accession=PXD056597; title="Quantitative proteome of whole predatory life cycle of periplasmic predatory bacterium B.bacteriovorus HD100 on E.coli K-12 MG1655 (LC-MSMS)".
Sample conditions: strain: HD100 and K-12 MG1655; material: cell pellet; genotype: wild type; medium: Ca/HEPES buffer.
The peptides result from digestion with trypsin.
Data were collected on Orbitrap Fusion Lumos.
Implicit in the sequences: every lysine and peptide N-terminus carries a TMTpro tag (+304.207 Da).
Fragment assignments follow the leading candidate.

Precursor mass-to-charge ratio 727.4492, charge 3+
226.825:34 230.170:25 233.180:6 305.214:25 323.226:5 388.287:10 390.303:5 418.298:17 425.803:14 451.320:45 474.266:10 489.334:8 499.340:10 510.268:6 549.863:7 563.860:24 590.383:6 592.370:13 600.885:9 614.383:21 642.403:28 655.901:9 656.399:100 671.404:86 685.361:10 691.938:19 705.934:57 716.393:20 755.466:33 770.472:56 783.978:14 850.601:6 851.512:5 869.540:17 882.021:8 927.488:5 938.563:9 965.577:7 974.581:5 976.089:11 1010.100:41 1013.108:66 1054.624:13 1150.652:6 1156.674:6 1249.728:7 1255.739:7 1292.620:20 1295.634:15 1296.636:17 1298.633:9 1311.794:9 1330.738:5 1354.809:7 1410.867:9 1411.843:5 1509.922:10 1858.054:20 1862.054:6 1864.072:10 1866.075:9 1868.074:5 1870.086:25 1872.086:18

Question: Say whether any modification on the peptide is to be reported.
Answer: None to report.

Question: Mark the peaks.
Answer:
  451.32 y1
  614.38 y2
  671.40 y3
  770.47 y4
  869.54 y5
  1054.62 y7
  1330.74 y9
  882.02 y10²⁺
  418.30 b1
  850.60 b2
  425.80 b2²⁺
  499.34 b3²⁺
  563.86 b4²⁺
  592.37 b5²⁺
  1311.79 b6
  656.40 b6²⁺
  1410.87 b7
  705.93 b7²⁺
  1509.92 b8
  755.47 b8²⁺
  783.98 b9²⁺
  390.30 a1
  305.21 cleaved tag

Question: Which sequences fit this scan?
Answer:
  LKFEGQVVGYK	confident, 99%